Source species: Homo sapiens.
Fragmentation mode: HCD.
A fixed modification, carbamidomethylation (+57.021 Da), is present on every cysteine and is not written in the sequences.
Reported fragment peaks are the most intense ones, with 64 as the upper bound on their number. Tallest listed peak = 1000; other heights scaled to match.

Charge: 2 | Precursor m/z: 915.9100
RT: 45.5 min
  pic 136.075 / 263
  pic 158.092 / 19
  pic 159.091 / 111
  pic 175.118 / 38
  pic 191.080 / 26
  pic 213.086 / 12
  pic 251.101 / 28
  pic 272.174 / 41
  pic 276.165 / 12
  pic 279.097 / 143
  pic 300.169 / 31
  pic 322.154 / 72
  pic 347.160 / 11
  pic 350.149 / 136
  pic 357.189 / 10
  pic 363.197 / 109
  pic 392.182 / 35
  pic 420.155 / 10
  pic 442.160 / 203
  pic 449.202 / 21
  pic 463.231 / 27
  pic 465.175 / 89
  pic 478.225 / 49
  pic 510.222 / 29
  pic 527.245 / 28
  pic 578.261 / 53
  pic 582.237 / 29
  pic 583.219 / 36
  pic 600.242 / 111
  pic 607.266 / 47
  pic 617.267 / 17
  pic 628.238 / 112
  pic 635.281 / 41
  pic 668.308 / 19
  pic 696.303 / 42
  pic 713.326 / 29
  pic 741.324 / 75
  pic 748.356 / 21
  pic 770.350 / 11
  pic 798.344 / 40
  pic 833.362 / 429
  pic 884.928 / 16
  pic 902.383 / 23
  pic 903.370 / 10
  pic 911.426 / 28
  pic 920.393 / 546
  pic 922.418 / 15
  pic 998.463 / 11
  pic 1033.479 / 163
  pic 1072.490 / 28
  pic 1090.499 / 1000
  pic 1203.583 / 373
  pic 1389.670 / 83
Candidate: YDYWLGLSPEEDSTR
ID confidence: confident
Mods: none; Calculated monoisotopic mass: 1829.8108 Da; Precursor error: -2.9 ppm; Explained intensity: 92%; Cleavages seen: 12 of 14; From protein: C-type lectin domain family 12 member A (CLEC12A, Q5QGZ9); Protein's organism: Homo sapiens; Observed mass: 1829.805 Da; Stretches of unproven order: Y1-D2, P9-E10
Ions assigned:
immonium Y	136.075
y1-NH3+	158.092
immonium W	159.091
y1+	175.118
a2+	251.101
WL-CO internal	272.174
y2+	276.165
b2+	279.097
WL internal	300.169
YW-CO internal	322.154
YW internal	350.149
WLG internal	357.189
y3+	363.197
b3+	442.160
YWL internal	463.231
DYW internal	465.175
y4+	478.225
DYWL internal	578.261
a4+	600.242
y5+	607.266
b4+	628.238
a5+	713.326
b5+	741.324
a6+	770.350
b6+	798.344
y7+	833.362
y8-H2O+	902.383
y8-NH3+	903.370
b7+	911.426
y8+	920.393
b8+	998.463
y9+	1033.479
y10-H2O+	1072.490
y10+	1090.499
y11+	1203.583
y12+	1389.670